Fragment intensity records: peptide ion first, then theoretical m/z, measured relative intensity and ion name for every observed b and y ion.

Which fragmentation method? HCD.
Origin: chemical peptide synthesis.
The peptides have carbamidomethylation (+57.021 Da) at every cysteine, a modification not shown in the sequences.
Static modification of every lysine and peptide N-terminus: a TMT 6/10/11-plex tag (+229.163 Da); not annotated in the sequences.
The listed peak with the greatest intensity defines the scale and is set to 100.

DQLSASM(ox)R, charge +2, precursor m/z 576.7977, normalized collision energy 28
{175.119, 56} (y1)
{345.197, 75} (b1)
{409.186, 5} (y3)
{473.256, 28} (b2)
{480.223, 5} (y4)
{567.255, 11} (y5)
{586.340, 30} (b3)
{673.372, 36} (b4)
{680.340, 6} (y6)
{744.409, 100} (b5)
{808.398, 27} (y7)
{831.441, 50} (b6)
{978.476, 19} (b7)

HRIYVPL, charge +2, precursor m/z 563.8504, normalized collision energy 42
{132.102, 4} (y1)
{229.155, 100} (y2)
{367.229, 5} (b1)
{400.242, 36} (b4 2+)
{449.777, 13} (b5 2+)
{498.303, 5} (b6 2+)
{523.330, 8} (b2)
{636.414, 4} (b3)
{799.478, 21} (b4)
{898.546, 8} (b5)

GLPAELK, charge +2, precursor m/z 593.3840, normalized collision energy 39
{287.192, 100} (b1)
{376.276, 45} (y1)
{393.750, 3} (y5 2+)
{400.276, 78} (b2)
{489.360, 31} (y2)
{497.328, 4} (b3)
{568.366, 11} (b4)
{618.402, 14} (y3)
{689.440, 10} (y4)
{697.408, 22} (b5)
{786.492, 57} (y5)
{810.492, 6} (b6)
{899.576, 3} (y6)

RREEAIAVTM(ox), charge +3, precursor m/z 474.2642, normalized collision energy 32
{166.053, 28} (y1)
{267.101, 17} (y2)
{271.690, 3} (b2 2+)
{400.732, 4} (b4 2+)
{436.251, 6} (b5 2+)
{492.793, 18} (b6 2+)
{528.312, 100} (b7 2+)
{577.846, 58} (b8 2+)
{628.370, 14} (b9 2+)
{1055.616, 3} (b7)

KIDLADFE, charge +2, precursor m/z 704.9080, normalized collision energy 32
{148.060, 2} (y1)
{295.129, 6} (y2)
{464.815, 11} (b4 2+)
{500.334, 16} (b5 2+)
{557.847, 100} (b6 2+)
{587.428, 2} (b1)
{631.381, 13} (b7 2+)
{815.539, 2} (b3)
{999.660, 1} (b5)
{1114.687, 2} (b6)

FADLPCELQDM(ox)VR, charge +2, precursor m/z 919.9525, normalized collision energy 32
{175.119, 12} (y1)
{274.187, 4} (y2)
{377.239, 20} (b1)
{421.223, 11} (y3)
{448.276, 11} (b2)
{536.250, 1} (y4)
{563.303, 100} (b3)
{676.387, 39} (b4)
{773.440, 2} (b5)
{777.392, 3} (y6)
{906.435, 1} (y7)
{933.470, 4} (b6)
{1062.513, 12} (b7)
{1163.518, 12} (y9)
{1175.597, 6} (b8)
{1276.602, 11} (y10)
{1303.655, 3} (b9)
{1391.629, 3} (y11)
{1418.682, 10} (b10)
{1462.667, 3} (y12)

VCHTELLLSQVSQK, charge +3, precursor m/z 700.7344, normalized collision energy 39
{313.668, 6} (b3 2+)
{329.239, 1} (b1)
{364.192, 18} (b4 2+)
{376.276, 31} (y1)
{428.713, 87} (b5 2+)
{485.255, 100} (b6 2+)
{489.269, 5} (b2)
{504.334, 15} (y2)
{541.797, 33} (b7 2+)
{591.366, 63} (y3)
{598.339, 9} (b8 2+)
{626.328, 9} (b3)
{641.855, 3} (b9 2+)
{690.435, 24} (y4)
{705.884, 3} (b10 2+)
{727.376, 4} (b4)
{818.493, 7} (y5)
{856.418, 12} (b5)
{905.525, 19} (y6)
{969.503, 11} (b6)
{1018.609, 8} (y7)
{1082.587, 8} (b7)
{1195.671, 3} (b8)

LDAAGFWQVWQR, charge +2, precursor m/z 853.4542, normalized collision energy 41
{175.119, 59} (y1)
{303.178, 11} (y2)
{343.254, 27} (b1)
{458.281, 100} (b2)
{489.257, 17} (y3)
{529.318, 30} (b3)
{588.325, 10} (y4)
{600.355, 29} (b4)
{657.377, 59} (b5)
{716.384, 8} (y5)
{804.445, 83} (b6)
{902.463, 9} (y6)
{990.525, 25} (b7)
{1049.532, 4} (y7)
{1106.553, 11} (y8)
{1118.583, 24} (b8)
{1177.590, 8} (y9)
{1217.652, 5} (b9)
{1248.627, 45} (y10)
{1363.654, 14} (y11)

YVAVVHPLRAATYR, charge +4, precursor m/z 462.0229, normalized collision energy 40
{175.119, 45} (y1)
{338.182, 3} (y2)
{362.205, 3} (y9 3+)
{369.206, 3} (y6 2+)
{393.234, 48} (b1)
{422.262, 2} (b9 3+)
{425.748, 6} (y7 2+)
{439.230, 3} (y3)
{449.771, 1} (b6 2+)
{474.275, 78} (y8 2+)
{492.302, 64} (b2)
{510.267, 5} (y4)
{542.804, 19} (y9 2+)
{563.339, 100} (b3)
{581.304, 17} (y5)
{592.338, 13} (y10 2+)
{641.873, 4} (y11 2+)
{662.407, 44} (b4)
{677.391, 5} (y12 2+)
{761.476, 9} (b5)
{947.542, 2} (y8)

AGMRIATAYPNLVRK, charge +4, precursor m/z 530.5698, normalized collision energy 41
{266.692, 2} (y2 2+)
{301.207, 11} (b1)
{316.226, 4} (y3 2+)
{319.213, 3} (y6 3+)
{323.189, 48} (b4 2+)
{358.229, 25} (b2)
{372.768, 4} (y4 2+)
{376.276, 72} (y1)
{379.731, 3} (b5 2+)
{415.249, 4} (b6 2+)
{429.790, 2} (y5 2+)
{465.773, 10} (b7 2+)
{478.316, 46} (y6 2+)
{489.269, 26} (b3)
{501.292, 58} (b8 2+)
{532.377, 3} (y2)
{559.848, 26} (y7 2+)
{582.001, 5} (b14 3+)
{582.823, 100} (b9 2+)
{588.017, 72} (y13 3+)
{595.366, 41} (y8 2+)
{607.024, 6} (y14 3+)
{631.350, 14} (b10 2+)
{645.890, 43} (y9 2+)
{681.409, 45} (y10 2+)
{688.371, 63} (b11 2+)
{737.951, 19} (y11 2+)
{744.913, 11} (b12 2+)
{794.448, 5} (b13 2+)
{955.625, 8} (y6)
{1001.576, 5} (b8)
{1164.640, 5} (b9)

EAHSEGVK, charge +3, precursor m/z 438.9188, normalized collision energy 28
{284.158, 82} (b3 2+)
{327.674, 58} (b4 2+)
{359.213, 7} (b1)
{374.724, 11} (y5 2+)
{376.276, 88} (y1)
{392.195, 68} (b5 2+)
{420.706, 65} (b6 2+)
{430.250, 34} (b2)
{470.240, 9} (b7 2+)
{475.344, 48} (y2)
{532.366, 100} (y3)
{567.309, 41} (b3)
{654.341, 8} (b4)
{661.408, 27} (y4)
{748.440, 29} (y5)

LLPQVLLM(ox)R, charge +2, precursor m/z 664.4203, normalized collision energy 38
{175.119, 38} (y1)
{343.254, 100} (b1)
{436.755, 2} (y7 2+)
{456.338, 68} (b2)
{681.450, 12} (b4)
{780.518, 12} (b5)
{872.502, 4} (y7)
{893.602, 7} (b6)
{985.586, 1} (y8)
{1006.686, 4} (b7)

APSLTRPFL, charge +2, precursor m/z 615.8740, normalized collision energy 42
{132.102, 2} (y1)
{279.170, 19} (y2)
{301.207, 100} (b1)
{376.223, 28} (y3)
{417.248, 1} (y7 2+)
{428.266, 26} (b6 2+)
{465.774, 1} (y8 2+)
{476.793, 2} (b7 2+)
{485.292, 33} (b3)
{532.324, 5} (y4)
{550.327, 3} (b8 2+)
{598.376, 40} (b4)
{633.372, 6} (y5)
{699.424, 16} (b5)
{746.456, 4} (y6)
{833.488, 8} (y7)
{930.541, 46} (y8)